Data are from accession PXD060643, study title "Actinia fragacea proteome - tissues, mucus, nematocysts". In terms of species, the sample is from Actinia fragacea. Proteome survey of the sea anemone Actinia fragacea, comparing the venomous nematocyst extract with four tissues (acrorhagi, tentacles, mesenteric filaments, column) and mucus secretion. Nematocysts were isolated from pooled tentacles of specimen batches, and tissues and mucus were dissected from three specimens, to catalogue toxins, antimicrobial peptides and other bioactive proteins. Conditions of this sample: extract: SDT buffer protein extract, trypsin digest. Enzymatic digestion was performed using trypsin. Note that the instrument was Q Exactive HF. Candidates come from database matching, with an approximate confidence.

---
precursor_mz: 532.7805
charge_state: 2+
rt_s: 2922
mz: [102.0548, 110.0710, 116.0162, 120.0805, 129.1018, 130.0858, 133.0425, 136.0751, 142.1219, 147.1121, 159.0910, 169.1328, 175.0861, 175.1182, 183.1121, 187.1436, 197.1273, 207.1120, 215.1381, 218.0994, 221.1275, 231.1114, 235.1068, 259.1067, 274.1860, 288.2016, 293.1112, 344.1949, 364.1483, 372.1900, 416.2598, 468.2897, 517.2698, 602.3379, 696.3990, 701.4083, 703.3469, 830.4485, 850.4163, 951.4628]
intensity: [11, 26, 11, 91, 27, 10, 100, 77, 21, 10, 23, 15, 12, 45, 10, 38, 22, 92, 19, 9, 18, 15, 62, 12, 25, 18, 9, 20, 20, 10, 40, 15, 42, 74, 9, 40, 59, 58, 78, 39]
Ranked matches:
1. ITFWNEVR, probability 0.99
Calculated mass: 1063.5451 Da; Precursor error: +1.3 ppm; Bond coverage: 6 of 7
Ion assignments: 120.08 -> imm(F), 850.42 -> y6, 703.35 -> y5, 175.12 -> y1, 517.27 -> y4, 951.46 -> y7, 187.14 -> a2, 274.19 -> y2, 159.09 -> imm(W), 197.13 -> b2-H2O, 344.19 -> b3-H2O, 215.14 -> b2, 102.05 -> imm(E)